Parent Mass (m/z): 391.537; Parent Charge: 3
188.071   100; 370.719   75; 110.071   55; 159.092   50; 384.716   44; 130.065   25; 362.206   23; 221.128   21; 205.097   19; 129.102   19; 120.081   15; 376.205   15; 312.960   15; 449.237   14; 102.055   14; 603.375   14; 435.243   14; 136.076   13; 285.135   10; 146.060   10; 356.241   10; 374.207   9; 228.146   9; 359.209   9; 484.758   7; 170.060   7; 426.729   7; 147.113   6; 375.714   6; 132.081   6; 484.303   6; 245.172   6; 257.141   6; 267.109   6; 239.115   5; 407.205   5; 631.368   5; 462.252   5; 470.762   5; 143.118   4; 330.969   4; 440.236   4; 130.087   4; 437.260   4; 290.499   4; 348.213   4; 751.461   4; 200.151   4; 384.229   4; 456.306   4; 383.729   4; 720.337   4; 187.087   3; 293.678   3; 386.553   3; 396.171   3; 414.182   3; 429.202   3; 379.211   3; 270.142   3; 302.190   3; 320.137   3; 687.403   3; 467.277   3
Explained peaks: immonium E at 102.055, immonium H at 110.071, immonium F at 120.081, immonium W at 159.092, y1-H2O at 187.087, a2 at 200.151, y1 at 205.097, b2 at 228.146, b3 at 356.241, b6-H2O(2+) at 375.714, b6-NH3(2+) at 376.205, b6(2+) at 384.716, b7-H2O(2+) at 440.236, b7(2+) at 449.237, a4 at 456.306, b4-NH3 at 467.277, b4 at 484.303, b8(2+) at 484.758, a5 at 603.375, b5 at 631.368
Shortlist:
  RAKQFHEAW, probability 99%
Modifications: none
Calculated monoisotopic mass: 1171.5887 Da
Backbone bonds with an ion: 7 of 8
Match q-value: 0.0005
Measured neutral mass: 1171.589 Da

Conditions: The sample was sourced from Homo sapiens. Recorded for this sample: material: peripheral blood mononuclear cells; clinical group: acute myeloid leukemia; extract: HLA-bound peptides (immunoprecipitation). The peptides were analyzed without enzymatic digestion. The technique used to fragment the peptides was HCD.